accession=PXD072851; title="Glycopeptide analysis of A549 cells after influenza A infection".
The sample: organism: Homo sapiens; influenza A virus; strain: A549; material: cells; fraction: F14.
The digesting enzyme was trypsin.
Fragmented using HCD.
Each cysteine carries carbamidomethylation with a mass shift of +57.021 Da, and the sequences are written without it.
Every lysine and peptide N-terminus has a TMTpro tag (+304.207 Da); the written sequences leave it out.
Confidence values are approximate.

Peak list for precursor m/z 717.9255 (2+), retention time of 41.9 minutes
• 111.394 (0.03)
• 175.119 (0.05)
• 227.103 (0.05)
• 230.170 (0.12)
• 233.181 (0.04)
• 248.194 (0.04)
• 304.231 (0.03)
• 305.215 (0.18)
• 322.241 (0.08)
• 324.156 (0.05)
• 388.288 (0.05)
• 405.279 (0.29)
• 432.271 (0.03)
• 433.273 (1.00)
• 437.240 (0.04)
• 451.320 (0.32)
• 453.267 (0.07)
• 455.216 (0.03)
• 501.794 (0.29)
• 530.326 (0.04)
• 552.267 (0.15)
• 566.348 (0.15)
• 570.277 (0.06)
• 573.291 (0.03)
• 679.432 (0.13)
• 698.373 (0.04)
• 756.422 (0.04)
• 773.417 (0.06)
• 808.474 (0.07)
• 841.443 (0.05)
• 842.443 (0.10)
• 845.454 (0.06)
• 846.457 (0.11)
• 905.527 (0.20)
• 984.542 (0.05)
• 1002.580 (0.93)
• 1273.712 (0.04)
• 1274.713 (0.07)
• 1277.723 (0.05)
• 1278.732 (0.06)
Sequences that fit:
1. QPPEIDK: high, 99%
Theoretical neutral mass: 1433.8375 Da
Cleavages seen: 6 of 6
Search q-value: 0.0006
Protein: Protein LYRIC (MTDH, Q86UE4)
Position in protein: 151-157
Species: Homo sapiens
Assigned peaks:
* 451.32 = y1 +K
* 566.35 = y2 +D
* 679.43 = y3 +I
* 808.47 = y4 +E
* 905.53 = y5 +P
* 453.27 = y5 2+
* 1002.58 = y6 +P
* 501.79 = y6 2+
* 433.27 = b1 +Q
* 530.33 = b2 +P
* 756.42 = b4 +PE
* 405.28 = a1
* 227.10 = PE internal
* 324.16 = PPE internal
* 437.24 = PPEI internal
* 455.22 = PEID internal
* 552.27 = PPEID internal
* 305.22 = cleaved tag